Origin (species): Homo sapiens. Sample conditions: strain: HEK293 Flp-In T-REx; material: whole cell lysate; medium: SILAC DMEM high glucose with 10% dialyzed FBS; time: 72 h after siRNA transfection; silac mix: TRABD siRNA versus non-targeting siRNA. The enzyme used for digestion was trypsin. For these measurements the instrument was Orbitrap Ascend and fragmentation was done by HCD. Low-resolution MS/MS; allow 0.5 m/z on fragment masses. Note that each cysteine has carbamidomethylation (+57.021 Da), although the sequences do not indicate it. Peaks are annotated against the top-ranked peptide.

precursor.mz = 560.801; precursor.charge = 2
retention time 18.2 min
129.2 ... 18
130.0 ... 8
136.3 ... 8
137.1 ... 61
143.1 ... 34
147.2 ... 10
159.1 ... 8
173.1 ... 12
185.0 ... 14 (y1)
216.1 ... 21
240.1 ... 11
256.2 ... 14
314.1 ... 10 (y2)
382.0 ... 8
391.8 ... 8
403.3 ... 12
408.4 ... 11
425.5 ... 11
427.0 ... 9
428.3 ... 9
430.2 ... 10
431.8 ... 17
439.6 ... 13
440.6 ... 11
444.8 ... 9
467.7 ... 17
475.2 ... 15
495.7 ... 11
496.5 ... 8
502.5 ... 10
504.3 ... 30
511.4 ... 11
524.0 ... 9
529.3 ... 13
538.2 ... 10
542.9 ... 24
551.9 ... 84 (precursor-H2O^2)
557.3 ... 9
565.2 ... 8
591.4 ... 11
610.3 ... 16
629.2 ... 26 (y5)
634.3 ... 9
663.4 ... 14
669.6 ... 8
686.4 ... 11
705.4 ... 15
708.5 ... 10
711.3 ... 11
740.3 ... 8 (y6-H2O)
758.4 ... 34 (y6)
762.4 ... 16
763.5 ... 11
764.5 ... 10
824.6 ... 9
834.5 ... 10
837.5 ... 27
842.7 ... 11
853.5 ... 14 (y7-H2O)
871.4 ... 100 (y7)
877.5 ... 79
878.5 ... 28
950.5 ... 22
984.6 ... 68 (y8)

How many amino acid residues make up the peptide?
It has 9 residues.

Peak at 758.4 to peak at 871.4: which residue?
The gap equals 113.0 and corresponds to leucine or isoleucine (L/I), which has a residue mass of 113.1.

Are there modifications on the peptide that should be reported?
Yes, list a heavy SILAC label on K1 and a heavy SILAC label on R9.

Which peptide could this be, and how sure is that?
K[Label:13C(6)15N(2)]LLEGEEER[Label:13C(6)15N(4)] (99%)

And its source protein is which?
Lamin-B1 (LMNB1, P20700), residues 379 to 387; the same sequence is also encoded elsewhere (other genes: 2).

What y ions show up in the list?
y1, y2, y5, y6, y7 and y8.

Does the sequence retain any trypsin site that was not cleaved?
No.